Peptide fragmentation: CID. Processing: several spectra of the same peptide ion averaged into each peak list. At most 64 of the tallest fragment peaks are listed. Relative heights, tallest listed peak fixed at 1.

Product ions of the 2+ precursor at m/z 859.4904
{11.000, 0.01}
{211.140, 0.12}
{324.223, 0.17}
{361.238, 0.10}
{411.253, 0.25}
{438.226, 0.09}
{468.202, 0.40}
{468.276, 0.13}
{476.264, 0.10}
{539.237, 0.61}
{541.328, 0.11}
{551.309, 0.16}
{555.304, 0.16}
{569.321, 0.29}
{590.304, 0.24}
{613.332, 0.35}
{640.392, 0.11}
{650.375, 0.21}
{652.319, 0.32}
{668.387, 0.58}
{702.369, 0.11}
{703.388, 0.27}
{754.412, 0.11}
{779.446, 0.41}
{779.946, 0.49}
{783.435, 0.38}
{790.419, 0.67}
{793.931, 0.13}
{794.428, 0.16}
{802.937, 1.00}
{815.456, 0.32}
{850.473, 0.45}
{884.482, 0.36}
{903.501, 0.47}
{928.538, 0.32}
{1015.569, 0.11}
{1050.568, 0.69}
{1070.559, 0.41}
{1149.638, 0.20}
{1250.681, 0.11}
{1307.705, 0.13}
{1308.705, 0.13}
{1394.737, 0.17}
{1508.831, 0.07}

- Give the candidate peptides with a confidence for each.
  LPLSGTVFLSLNDLTK [99%]

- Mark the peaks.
  361.238 is y3 +LTK, 476.264 is y4 +D, 590.304 is y5 +N, 703.388 is y6 +L, 790.419 is y7 +S, 903.501 is y8 +L, 1050.568 is y9 +F, 1149.638 is y10 +V, 1250.681 is y11 +T, 1307.705 is y12 +G, 1394.737 is y13 +S, 754.412 is y14²⁺ +L, 802.937 is y15²⁺ +P, 211.140 is b2 +LP, 324.223 is b3 +L, 411.253 is b4 +S, 468.276 is b5 +G, 569.321 is b6 +T, 668.387 is b7 +V, 815.456 is b8 +F, 928.538 is b9 +L, 1015.569 is b10 +S, 793.931 is y15-H2O²⁺, 794.428 is y15-NH3²⁺, 551.309 is b6-H2O, 650.375 is b7-H2O, 541.328 is a6, 640.392 is a7, 850.473 is parent-H2O²⁺, 555.304 is int. PLSGTV, 1308.705 is y12 13C

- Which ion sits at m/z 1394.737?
  The ion observed at m/z 1394.737 is y13. It represents the last 13 residues (SGTVFLSLNDLTK), charge 1+.